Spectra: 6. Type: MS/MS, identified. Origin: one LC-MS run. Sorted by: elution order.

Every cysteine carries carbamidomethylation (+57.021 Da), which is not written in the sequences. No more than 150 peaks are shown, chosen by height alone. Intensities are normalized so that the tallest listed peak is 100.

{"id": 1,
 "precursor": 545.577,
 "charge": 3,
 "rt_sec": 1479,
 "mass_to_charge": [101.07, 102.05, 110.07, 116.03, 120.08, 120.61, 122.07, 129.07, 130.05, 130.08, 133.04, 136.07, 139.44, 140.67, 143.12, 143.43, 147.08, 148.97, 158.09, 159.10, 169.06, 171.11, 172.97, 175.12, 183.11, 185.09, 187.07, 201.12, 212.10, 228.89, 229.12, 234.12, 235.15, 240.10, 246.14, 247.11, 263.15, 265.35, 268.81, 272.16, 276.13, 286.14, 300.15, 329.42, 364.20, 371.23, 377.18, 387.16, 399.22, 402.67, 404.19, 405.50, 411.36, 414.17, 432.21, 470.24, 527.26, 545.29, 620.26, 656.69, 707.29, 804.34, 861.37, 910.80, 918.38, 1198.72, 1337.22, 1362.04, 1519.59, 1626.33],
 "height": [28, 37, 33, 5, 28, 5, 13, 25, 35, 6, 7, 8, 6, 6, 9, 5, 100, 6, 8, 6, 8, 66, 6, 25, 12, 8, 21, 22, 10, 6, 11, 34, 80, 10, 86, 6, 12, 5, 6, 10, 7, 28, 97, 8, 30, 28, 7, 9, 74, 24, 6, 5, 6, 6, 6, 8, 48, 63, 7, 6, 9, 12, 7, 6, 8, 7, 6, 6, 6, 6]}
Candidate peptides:
1) QQFQGQGGPSNESDR (prob. 0.90)
Monoisotopic mass: 1633.7081 Da; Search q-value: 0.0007; From protein: BMA-SGT-1 (bma-sgt-1, A0A0H5S8D1); Protein positions: 312-326; Order taken from the database: Q1-F3, Q4-Q6, N11-E12, S13-D14
Explained peaks: 101.07 -> a1; 102.05 -> imm. E; 120.08 -> imm. F; 158.09 -> y1-17; 175.12 -> y1; 240.10 -> b2-17; 377.18 -> y3; 387.16 -> b3-17; 402.67 -> y7^2; 404.19 -> b3; 620.26 -> y5; 707.29 -> y6; 804.34 -> y7; 861.37 -> y8; 918.38 -> y9

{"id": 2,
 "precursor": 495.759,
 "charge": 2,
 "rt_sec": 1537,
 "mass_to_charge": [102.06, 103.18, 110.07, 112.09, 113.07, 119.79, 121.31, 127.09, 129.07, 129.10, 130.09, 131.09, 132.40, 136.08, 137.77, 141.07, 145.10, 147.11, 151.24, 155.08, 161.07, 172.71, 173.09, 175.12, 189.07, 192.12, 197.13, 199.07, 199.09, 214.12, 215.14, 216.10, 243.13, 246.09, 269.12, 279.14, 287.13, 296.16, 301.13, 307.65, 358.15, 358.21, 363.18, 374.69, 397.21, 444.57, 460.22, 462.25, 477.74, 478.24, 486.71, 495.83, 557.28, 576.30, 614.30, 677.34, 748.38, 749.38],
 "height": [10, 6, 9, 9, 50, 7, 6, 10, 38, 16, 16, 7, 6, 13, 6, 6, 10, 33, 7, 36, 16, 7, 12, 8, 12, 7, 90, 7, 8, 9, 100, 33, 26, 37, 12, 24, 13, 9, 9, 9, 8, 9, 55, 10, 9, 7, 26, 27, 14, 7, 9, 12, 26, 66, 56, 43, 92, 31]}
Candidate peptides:
1) EIATNVSEK (prob. 0.99)
Monoisotopic mass: 989.5029 Da; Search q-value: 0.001; From protein: Bm12920 (Bm1_49345, A0A1I9G623); Protein positions: 82-90; Order taken from the database: E1-I2, S7-E8
Explained peaks: 102.06 -> a1; 129.10 -> y1-18; 130.09 -> y1-17; 145.10 -> AT-28 internal; 147.11 -> y1; 155.08 -> AT-18 internal; 173.09 -> AT internal; 214.12 -> NV internal; 215.14 -> a2; 216.10 -> TN internal; 243.13 -> b2; 269.12 -> ATN-18 internal; 287.13 -> ATN internal; 296.16 -> b3-18; 363.18 -> y3; 374.69 -> y7^2; 397.21 -> b4-18; 462.25 -> y4; 576.30 -> y5; 677.34 -> y6; 748.38 -> y7; 749.38 -> y7 M+1

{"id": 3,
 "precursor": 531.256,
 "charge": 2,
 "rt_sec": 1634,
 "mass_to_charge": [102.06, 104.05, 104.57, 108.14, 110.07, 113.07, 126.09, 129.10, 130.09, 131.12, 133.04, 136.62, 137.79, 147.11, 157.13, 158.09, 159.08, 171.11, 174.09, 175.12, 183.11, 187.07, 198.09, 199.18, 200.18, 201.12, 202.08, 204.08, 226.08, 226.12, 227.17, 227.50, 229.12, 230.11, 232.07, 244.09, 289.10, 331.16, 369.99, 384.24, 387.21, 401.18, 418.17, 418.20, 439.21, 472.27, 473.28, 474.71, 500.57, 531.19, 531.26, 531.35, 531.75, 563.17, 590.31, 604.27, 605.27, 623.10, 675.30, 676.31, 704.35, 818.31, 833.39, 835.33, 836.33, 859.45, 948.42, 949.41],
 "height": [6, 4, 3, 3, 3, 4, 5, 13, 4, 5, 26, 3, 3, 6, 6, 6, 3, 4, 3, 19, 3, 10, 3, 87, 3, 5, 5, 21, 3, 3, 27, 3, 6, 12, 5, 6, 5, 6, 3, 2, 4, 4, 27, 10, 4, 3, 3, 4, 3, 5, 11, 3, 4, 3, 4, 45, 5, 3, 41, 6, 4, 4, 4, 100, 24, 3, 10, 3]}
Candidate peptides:
1) LICAGENER (prob. 0.99)
Monoisotopic mass: 1060.4971 Da; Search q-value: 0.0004; From protein: Glutathione reductase (Bma-gsr-1, A0A0K0J7H1); Protein positions: 448-456; Order taken from the database: G5-E6, N7-E8
Explained peaks: 102.06 -> imm. E; 133.04 -> imm. C(cam); 158.09 -> y1-17; 159.08 -> GE-28 internal; 175.12 -> y1; 187.07 -> GE internal; 199.18 -> a2; 200.18 -> a2 M+1; 204.08 -> CA-28 internal; 226.08 -> EN-18 internal; 227.17 -> b2; 232.07 -> CA internal; 244.09 -> EN internal; 289.10 -> CAG internal; 387.21 -> b3; 401.18 -> y3-17; 418.17 -> y7^2; 418.20 -> y3; 474.71 -> y8^2; 531.26 -> prec^2; 604.27 -> y5; 605.27 -> y5 M+1; 675.30 -> y6; 676.31 -> y6 M+1; 818.31 -> y7-17; 835.33 -> y7; 836.33 -> y7 M+1; 948.42 -> y8

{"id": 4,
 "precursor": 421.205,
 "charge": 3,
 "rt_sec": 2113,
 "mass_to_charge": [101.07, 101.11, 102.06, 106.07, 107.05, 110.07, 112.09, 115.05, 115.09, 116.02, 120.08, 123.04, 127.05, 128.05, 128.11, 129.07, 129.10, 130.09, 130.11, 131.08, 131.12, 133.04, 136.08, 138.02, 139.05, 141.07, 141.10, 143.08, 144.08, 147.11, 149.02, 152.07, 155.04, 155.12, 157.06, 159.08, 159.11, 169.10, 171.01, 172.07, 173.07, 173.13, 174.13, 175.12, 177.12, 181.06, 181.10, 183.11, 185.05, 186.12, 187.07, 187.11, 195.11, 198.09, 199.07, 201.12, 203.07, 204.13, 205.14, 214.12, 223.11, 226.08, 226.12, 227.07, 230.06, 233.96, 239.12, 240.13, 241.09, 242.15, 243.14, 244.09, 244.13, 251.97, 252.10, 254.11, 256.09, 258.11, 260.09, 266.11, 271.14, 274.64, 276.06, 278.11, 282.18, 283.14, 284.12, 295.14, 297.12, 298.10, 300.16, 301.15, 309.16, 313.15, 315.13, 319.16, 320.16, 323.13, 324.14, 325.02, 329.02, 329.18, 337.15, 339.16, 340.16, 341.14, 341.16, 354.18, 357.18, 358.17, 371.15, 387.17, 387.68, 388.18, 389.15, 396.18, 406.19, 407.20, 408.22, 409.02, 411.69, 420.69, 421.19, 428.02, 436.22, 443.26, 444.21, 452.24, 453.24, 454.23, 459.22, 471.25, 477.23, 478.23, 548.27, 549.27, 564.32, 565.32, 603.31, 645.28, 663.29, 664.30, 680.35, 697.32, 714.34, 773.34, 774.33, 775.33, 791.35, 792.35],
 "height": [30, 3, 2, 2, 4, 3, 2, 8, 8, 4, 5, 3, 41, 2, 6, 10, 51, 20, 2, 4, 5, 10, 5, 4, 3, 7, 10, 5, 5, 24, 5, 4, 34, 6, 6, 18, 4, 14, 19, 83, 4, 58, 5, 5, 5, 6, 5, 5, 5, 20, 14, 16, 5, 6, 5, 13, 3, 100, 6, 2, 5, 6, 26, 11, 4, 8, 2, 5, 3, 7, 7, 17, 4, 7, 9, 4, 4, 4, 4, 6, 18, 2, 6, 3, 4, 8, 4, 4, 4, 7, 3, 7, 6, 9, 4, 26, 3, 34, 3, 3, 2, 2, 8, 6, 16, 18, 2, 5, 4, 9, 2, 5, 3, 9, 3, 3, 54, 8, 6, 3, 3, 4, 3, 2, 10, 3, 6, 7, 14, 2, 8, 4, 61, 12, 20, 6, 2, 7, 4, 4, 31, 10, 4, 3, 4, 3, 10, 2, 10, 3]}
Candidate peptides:
1) GNVSIQDAASDGK (prob. 0.99)
Monoisotopic mass: 1260.5946 Da; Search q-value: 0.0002; Order taken from the database: G1-N2
Explained peaks: 101.07 -> imm. Q; 101.11 -> imm. K; 115.09 -> AA-28 internal; 129.10 -> y1-18; 130.09 -> y1-17; 130.11 -> y1-18 M+1; 131.08 -> AS-28 internal; 141.07 -> AS-18 internal; 143.08 -> AA internal; 144.08 -> a2; 147.11 -> y1; 155.04 -> b2-17; 159.08 -> AS internal; 172.07 -> b2; 173.07 -> b2 M+1; 173.13 -> SI-28 internal; 174.13 -> SI-28 internal M+1; 183.11 -> SI-18 internal; 185.05 -> SD-18 internal; 186.12 -> y2-18; 187.07 -> DA internal; 187.11 -> y2-17; 201.12 -> SI internal; 203.07 -> SD internal; 204.13 -> y2; 205.14 -> y2 M+1; 214.12 -> NV internal; 239.12 -> y5^2; 242.15 -> IQ internal; 243.14 -> a3; 244.09 -> QD internal; 254.11 -> b3-17; 258.11 -> DAA internal; 260.09 -> SDG internal; 271.14 -> b3; 274.64 -> y6^2; 301.15 -> y3-18; 315.13 -> QDA internal; 319.16 -> y3; 320.16 -> y3 M+1; 329.18 -> SIQ internal; 340.16 -> b4-18; 341.14 -> b4-17; 341.16 -> b4-18 M+1; 357.18 -> IQD internal; 358.17 -> b4; 387.17 -> y8-18^2; 387.68 -> y8-18^2 M+1; 388.18 -> y4-18; 396.18 -> y8^2; 406.19 -> y4; 407.20 -> y4 M+1; 443.26 -> a5; 444.21 -> y9-17^2; 453.24 -> b5-18; 454.23 -> b5-17; 459.22 -> y5-18; 471.25 -> b5; 477.23 -> y5; 478.23 -> y5 M+1; 548.27 -> y6; 549.27 -> y6 M+1; 645.28 -> y7-18; 663.29 -> y7; 664.30 -> y7 M+1; 697.32 -> b7-17; 714.34 -> b7; 773.34 -> y8-18; 774.33 -> y8-17; 775.33 -> y8-17 M+1; 791.35 -> y8; 792.35 -> y8 M+1

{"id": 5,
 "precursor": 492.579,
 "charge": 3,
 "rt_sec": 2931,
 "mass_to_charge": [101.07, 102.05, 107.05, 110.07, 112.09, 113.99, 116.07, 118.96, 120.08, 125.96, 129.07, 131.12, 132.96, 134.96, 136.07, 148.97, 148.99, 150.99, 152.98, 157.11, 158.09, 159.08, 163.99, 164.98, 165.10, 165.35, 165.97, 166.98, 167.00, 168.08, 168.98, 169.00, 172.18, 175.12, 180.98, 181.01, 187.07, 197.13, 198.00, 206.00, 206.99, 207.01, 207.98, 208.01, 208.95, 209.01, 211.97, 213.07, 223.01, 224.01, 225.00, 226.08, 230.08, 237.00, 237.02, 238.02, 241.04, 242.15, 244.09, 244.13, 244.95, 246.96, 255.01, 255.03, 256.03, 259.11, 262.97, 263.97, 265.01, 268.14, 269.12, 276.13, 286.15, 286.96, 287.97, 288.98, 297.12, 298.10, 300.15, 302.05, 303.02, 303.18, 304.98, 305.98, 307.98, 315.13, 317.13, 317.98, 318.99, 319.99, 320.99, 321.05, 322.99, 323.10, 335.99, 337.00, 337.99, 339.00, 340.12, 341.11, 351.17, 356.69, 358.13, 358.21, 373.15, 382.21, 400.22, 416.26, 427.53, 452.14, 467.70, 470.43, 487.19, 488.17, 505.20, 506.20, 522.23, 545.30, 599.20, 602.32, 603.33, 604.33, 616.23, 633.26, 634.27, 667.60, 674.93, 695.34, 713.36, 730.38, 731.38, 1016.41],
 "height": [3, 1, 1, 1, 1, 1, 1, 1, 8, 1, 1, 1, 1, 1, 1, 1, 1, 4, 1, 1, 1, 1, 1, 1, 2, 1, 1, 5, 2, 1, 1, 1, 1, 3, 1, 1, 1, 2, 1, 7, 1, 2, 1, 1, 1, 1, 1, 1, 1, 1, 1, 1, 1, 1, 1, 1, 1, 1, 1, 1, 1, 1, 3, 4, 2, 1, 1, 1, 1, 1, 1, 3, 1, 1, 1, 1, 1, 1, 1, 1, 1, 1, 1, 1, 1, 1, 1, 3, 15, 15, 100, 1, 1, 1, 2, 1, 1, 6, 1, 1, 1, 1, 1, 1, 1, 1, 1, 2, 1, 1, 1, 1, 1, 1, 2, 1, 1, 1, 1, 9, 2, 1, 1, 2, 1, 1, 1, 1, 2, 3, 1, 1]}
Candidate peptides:
1) FQNDQLQGEIQR (prob. 0.99)
Monoisotopic mass: 1474.7165 Da; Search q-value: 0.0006; Order taken from the database: F1-Q2, N3-D4
Explained peaks: 101.07 -> imm. Q; 102.05 -> imm. E; 112.09 -> imm. R-17; 120.08 -> imm. F; 157.11 -> y1-18; 158.09 -> y1-17; 175.12 -> y1; 259.11 -> b2-17; 276.13 -> b2; 286.15 -> y2-17; 303.18 -> y2; 356.69 -> y6-18^2; 373.15 -> b3-17; 416.26 -> y3; 487.19 -> b4-18; 488.17 -> b4-17; 505.20 -> b4; 506.20 -> b4 M+1; 545.30 -> y4; 602.32 -> y5; 603.33 -> y5 M+1; 604.33 -> y5 M+2; 616.23 -> b5-17; 633.26 -> b5; 634.27 -> b5 M+1; 713.36 -> y6-17; 730.38 -> y6; 731.38 -> y6 M+1

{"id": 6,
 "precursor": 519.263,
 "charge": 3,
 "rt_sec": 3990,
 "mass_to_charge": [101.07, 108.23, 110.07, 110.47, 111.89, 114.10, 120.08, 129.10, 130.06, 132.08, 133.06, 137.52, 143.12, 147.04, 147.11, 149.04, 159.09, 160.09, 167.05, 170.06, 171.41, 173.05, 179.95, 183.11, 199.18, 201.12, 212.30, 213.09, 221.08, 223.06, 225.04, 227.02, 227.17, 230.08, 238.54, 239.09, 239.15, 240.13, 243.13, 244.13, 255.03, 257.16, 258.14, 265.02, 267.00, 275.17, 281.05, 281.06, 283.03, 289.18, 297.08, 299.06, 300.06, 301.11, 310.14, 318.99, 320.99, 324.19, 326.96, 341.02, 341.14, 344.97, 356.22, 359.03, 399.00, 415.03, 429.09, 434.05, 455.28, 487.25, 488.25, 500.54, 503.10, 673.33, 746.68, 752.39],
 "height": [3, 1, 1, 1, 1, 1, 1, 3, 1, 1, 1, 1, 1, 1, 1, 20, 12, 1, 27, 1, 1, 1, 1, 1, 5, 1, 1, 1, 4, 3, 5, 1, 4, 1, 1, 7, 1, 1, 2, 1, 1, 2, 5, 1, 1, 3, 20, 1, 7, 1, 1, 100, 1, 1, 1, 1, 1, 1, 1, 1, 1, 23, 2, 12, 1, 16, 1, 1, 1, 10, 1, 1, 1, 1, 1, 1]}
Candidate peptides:
1) ILEVAGGDQWPDQK (prob. 0.90)
Monoisotopic mass: 1554.7678 Da; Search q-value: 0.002; From protein: Receptor expression-enhancing protein (Bm4457, A0A0K0JER4); Protein positions: 6-19; Order taken from the database: A5-Q9, P11-D12
Explained peaks: 101.07 -> imm. Q; 129.10 -> y1-18; 147.11 -> y1; 159.09 -> imm. W; 160.09 -> imm. W M+1; 199.18 -> a2; 227.17 -> b2; 244.13 -> y4^2; 257.16 -> y2-18; 258.14 -> y2-17; 275.17 -> y2; 356.22 -> b3; 455.28 -> b4; 487.25 -> y4; 488.25 -> y4 M+1; 673.33 -> y5

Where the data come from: The sample was sourced from Brugia malayi. The study maps N-linked glycosylation sites across the proteome of the filarial parasite Brugia malayi at three host stages: adult female worms, adult male worms and microfilariae. Tryptic peptides were deglycosylated with PNGase F in 18O water, either without enrichment (total) or after Fbs1-GYR enrichment of N-glycopeptides. Each stage sample was a pooled lysate analysed in technical triplicate. Recorded for this sample: material: whole worms; time: adult female; treatment: PNGase F deglycosylation in 18O water; extract: total tryptic peptides (no enrichment). The protein sample was treated with trypsin for digestion. These are HCD spectra acquired on Q Exactive.